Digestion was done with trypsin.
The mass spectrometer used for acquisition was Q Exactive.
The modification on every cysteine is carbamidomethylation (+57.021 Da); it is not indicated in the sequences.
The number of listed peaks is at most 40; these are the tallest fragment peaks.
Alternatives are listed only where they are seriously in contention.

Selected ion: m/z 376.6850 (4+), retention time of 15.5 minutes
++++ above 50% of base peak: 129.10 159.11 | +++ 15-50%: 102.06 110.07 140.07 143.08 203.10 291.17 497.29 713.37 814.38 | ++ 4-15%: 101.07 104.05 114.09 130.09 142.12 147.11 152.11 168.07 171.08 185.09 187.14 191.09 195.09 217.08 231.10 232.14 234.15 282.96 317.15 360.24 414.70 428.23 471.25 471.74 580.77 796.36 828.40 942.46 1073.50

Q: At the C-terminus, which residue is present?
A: Residue: lysine (K).

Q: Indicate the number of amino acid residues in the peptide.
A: Peptide length = 13 residues.

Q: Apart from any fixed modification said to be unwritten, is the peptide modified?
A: None to report.

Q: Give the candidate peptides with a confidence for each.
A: LTESMKEQEHGSK, probability 99%

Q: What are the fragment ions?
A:
| m/z | ion |
|---|---|
| 129.10 | y1-H2O |
| 110.07 | imm(H) |
| 814.38 | y7 |
| 291.17 | y3 |
| 102.06 | imm(E) |
| 428.23 | y4 |
| 796.36 | y7-H2O |
| 104.05 | imm(M) |
| 130.09 | y1-NH3 |
| 471.74 | y8++ |
| 101.07 | imm(Q) |
| 147.11 | y1 |
| 1073.50 | y9 |
| 234.15 | y2 |
| 580.77 | y10++ |
| 187.14 | a2 |

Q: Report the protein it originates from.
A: Methyl-accepting chemotaxis protein (HMPREF9195_00557, A0AA87TFQ9, Treponema medium), residues 597 to 609.

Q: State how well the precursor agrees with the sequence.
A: The theoretical m/z is 376.6832, which gives an error of +4.9 ppm.

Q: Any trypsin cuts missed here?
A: The enzyme failed to cut after K6, giving a count of 1.

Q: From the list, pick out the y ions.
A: y1, y2, y3, y4, y7, y8, y9 and y10.